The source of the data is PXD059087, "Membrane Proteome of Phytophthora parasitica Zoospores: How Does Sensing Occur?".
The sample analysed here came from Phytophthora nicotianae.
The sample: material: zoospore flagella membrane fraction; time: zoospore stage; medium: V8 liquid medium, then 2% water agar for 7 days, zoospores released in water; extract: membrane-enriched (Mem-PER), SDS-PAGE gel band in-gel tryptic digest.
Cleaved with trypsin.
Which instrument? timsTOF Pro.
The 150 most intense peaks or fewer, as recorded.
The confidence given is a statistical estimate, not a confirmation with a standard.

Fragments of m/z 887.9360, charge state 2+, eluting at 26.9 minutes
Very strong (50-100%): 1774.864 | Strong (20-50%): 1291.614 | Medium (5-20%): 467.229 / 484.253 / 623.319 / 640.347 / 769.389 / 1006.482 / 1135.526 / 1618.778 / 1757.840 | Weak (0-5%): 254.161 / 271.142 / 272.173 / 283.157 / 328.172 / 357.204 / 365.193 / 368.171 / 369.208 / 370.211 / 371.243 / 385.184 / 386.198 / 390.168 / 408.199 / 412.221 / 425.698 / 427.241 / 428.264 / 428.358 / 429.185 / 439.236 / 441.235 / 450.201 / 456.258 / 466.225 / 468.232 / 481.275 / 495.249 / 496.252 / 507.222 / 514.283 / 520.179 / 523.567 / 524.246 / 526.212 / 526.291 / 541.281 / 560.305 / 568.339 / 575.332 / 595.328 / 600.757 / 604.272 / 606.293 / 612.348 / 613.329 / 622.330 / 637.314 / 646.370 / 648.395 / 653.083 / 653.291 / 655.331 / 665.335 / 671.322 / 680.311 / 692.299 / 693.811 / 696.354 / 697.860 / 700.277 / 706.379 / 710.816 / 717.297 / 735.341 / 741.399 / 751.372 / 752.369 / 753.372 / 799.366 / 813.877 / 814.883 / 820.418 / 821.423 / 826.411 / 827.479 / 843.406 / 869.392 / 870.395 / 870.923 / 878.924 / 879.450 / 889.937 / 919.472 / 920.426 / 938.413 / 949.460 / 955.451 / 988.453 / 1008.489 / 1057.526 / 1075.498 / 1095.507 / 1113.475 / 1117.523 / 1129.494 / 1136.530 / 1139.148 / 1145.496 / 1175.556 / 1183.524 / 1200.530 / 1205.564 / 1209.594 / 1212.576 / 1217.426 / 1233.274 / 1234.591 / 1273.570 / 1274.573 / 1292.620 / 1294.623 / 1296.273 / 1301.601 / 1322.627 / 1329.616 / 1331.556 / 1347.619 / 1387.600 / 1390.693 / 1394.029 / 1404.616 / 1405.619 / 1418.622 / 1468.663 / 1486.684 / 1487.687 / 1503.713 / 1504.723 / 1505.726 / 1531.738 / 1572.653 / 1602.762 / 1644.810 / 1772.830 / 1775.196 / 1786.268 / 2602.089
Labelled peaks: {"272.173": "y_2", "371.243": "y_3", "428.264": "y_4", "575.332": "y_5", "646.370": "y_6", "820.418": "y_7", "949.460": "y_8", "1006.482": "y_9", "1135.526": "y_10", "1234.591": "y_11", "1291.614": "y_12", "1390.693": "y_13", "1504.723": "y_14", "1618.778": "y_15", "271.142": "b_3", "385.184": "b_4", "484.253": "b_5", "541.281": "b_6", "640.347": "b_7", "769.389": "b_8", "826.411": "b_9", "955.451": "b_10", "1129.494": "b_11", "1200.530": "b_12", "1347.619": "b_13", "1404.616": "b_14", "1503.713": "b_15", "254.161": "y_2-18", "466.225": "y_8-18(2+)", "1117.523": "y_10-18", "637.314": "y_12-18(2+)", "467.229": "b_5-17", "524.246": "b_6-17", "622.330": "b_7-18", "623.319": "b_7-17", "751.372": "b_8-18", "752.369": "b_8-17", "938.413": "b_10-17", "1183.524": "b_12-17", "1387.600": "b_14-17", "1486.684": "b_15-17", "456.258": "a_5", "612.348": "a_7", "878.924": "prec-18(2+)", "1774.864": "prec", "370.211": "internal NVGV", "468.232": "b_5-17 isotope", "753.372": "b_8-17 isotope", "821.423": "y_7 isotope", "1136.530": "y_10 isotope", "1292.620": "y_12 isotope", "1405.619": "b_14 isotope", "1487.687": "b_15-17 isotope", "1505.726": "y_14 isotope"}
Peptide candidates:
  GVNNVGVEGEC[Propionamide]AFGVPR (90%)
Calculated monoisotopic mass: 1773.8468 Da; Cleavages seen: 14 of 16; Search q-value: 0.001; Measured neutral mass: 1773.857 Da